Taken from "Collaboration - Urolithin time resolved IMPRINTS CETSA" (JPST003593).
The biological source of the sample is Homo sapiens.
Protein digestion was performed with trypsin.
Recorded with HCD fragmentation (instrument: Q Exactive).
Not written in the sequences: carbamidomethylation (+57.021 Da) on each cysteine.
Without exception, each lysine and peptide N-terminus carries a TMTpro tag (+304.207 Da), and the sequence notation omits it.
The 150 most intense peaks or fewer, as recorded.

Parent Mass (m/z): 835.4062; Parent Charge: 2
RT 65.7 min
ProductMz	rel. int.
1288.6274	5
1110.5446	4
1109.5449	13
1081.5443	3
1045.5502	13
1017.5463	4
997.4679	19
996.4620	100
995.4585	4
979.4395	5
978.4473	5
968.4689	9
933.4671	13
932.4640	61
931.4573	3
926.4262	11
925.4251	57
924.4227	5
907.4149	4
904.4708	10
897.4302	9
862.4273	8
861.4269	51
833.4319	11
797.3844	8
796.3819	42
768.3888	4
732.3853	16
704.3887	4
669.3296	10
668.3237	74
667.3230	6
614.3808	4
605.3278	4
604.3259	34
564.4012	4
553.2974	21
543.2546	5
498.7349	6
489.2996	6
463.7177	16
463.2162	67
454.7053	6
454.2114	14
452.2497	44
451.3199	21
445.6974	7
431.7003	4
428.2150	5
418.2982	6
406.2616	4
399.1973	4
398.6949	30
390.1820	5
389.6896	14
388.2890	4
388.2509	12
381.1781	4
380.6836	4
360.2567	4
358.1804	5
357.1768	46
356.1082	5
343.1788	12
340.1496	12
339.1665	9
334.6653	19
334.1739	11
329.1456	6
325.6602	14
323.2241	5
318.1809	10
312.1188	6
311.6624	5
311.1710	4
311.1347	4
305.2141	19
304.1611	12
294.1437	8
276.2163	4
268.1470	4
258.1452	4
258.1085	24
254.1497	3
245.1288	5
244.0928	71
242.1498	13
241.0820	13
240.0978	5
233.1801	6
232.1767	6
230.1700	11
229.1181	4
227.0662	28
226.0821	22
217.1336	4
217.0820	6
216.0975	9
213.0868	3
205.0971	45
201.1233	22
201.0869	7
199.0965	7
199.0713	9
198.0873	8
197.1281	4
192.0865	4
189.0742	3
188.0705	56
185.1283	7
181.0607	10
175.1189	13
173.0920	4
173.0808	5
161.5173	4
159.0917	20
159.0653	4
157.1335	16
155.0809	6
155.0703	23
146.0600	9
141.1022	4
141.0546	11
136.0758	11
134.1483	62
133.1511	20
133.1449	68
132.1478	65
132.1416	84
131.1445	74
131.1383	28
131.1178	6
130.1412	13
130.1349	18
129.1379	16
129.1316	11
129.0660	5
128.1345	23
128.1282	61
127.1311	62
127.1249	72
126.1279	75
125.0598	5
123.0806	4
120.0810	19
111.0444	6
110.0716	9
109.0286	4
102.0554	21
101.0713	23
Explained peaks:
immonium Q	101.0713
immonium E	102.0554
reporter	126.1279
reporter	127.1249
reporter	127.1311
reporter	128.1282
reporter	128.1345
reporter	129.1316
reporter	129.1379
reporter	130.1349
reporter	130.1412
reporter	131.1383
reporter	131.1445
reporter	132.1416
reporter	132.1478
reporter	133.1449
reporter	133.1511
reporter	134.1483
immonium W	159.0917
y1	205.0971
whole tag	305.2141
internal QEA-H2O	311.1347
y2	318.1809
internal QEA	329.1456
internal IQD	357.1768
internal IQD 13C	358.1804
internal AIQD	428.2150
b1	452.2497
b2-CH4SO	489.2996
y4-H2O	543.2546
b2	553.2974
b3-CH4SO	604.3259
b3-CH4SO 13C	605.3278
b3	668.3237
b3 13C	669.3296
b4-CH4SO	732.3853
a4	768.3888
b4	796.3819
b4 13C	797.3844
b5-CH4SO	861.4269
b5-CH4SO 13C	862.4273
a5	897.4302
b5-H2O	907.4149
b5	925.4251
b5 13C	926.4262
b6-CH4SO	932.4640
b6-CH4SO 13C	933.4671
a6	968.4689
b6-H2O	978.4473
b6	996.4620
b6 13C	997.4679
b7-CH4SO	1045.5502
a7	1081.5443
b7	1109.5449
b7 13C	1110.5446
b9-CH4SO	1288.6274
Peptide: M[Oxidation]TDQEAIQDLW
Certainty: secure, 99%
Calculated monoisotopic mass: 1668.7990 Da
Intensity explained: 63%
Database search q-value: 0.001
Species: Homo sapiens
Termini: one end was not made by the enzyme